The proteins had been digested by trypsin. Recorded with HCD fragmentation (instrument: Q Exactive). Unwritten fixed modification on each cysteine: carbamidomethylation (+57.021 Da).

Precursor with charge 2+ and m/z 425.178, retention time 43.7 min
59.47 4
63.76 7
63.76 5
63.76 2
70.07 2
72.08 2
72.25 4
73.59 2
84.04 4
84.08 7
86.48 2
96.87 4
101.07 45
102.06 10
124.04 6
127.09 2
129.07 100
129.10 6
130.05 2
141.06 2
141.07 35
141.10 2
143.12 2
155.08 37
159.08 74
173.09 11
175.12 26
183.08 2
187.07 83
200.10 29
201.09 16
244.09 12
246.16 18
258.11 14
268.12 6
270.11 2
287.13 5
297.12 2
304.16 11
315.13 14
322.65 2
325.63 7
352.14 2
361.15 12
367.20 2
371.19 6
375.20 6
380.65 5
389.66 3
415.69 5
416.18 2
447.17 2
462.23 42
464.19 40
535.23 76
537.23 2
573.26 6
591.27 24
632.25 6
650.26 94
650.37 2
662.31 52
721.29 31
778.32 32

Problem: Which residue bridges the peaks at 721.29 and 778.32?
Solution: Measured gap 57.03 versus residue mass 57.02: a match to glycine (G).

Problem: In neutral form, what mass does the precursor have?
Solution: The m/z less the proton mass (1.00728), all multiplied by 2, is 848.341 Da.

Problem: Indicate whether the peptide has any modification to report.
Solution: None to report.

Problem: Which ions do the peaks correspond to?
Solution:
y_1	175.12
y_2	304.16
y_3	464.19
y_4	535.23
y_4++	268.12
y_5	650.26
y_5++	325.63
y_6	721.29
y_6++	361.15
y_7	778.32
y_7++	389.66
b_2	129.07
b_3	200.10
b_4	315.13
y_2-NH3	287.13
y_3-NH3	447.17
y_5-H2O	632.25
y_6-H2O++	352.14
y_7-H2O++	380.65
b_4-H2O	297.12
a_2	101.07
precursor-H2O++	416.18
int AD-CO	159.08
int AD	187.07
int GAD	244.09
int ADA	258.11
imm E-H2O	84.04
imm E	102.06

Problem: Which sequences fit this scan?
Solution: {"AGADACER": "probable"}